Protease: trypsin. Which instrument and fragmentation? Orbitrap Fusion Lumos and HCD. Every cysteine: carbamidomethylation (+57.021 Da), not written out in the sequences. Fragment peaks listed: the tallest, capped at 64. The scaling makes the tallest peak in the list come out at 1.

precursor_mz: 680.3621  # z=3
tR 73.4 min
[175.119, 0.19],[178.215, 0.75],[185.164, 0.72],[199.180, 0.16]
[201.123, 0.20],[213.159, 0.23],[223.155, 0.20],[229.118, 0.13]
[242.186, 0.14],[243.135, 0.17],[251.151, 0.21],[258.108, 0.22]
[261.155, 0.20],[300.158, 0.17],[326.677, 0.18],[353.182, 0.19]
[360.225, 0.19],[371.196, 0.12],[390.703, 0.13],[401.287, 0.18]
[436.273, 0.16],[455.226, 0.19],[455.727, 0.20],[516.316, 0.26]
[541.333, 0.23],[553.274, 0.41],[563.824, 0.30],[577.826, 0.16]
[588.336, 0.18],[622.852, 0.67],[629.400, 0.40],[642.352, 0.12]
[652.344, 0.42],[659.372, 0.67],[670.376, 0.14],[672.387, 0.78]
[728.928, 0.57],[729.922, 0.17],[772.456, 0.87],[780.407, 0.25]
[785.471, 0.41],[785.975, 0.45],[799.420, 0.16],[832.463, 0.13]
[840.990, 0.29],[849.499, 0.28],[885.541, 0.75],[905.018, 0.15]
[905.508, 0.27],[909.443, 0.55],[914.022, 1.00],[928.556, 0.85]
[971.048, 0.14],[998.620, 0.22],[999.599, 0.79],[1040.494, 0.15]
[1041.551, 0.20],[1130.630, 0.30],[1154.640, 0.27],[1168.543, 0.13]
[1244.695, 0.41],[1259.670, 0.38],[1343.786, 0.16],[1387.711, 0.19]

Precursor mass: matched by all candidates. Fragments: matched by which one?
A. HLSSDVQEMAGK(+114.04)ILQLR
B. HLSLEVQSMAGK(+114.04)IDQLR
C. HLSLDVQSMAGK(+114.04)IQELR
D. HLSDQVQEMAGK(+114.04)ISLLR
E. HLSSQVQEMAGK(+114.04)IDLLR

The answer is E, HLSSQVQEMAGK(+114.04)IDLLR. The number of matched b and y ions is 2 for A, 2 for B, 2 for C, 4 for D and 19 for E.

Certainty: 0.99
Matched peaks:
y1 175.119
y3 401.287
y4 516.316
y5 629.400
y6²⁺ 436.273
y7 928.556
y8 999.599
y9 1130.630
y10 1259.670
b2 251.151
b5 553.274
b6 652.344
b6²⁺ 326.677
b7 780.407
b7²⁺ 390.703
b8 909.443
b8²⁺ 455.226
b9 1040.494
b11 1168.543
y13-NH3²⁺ 799.420
a2 223.155
b8²⁺ iso1 455.727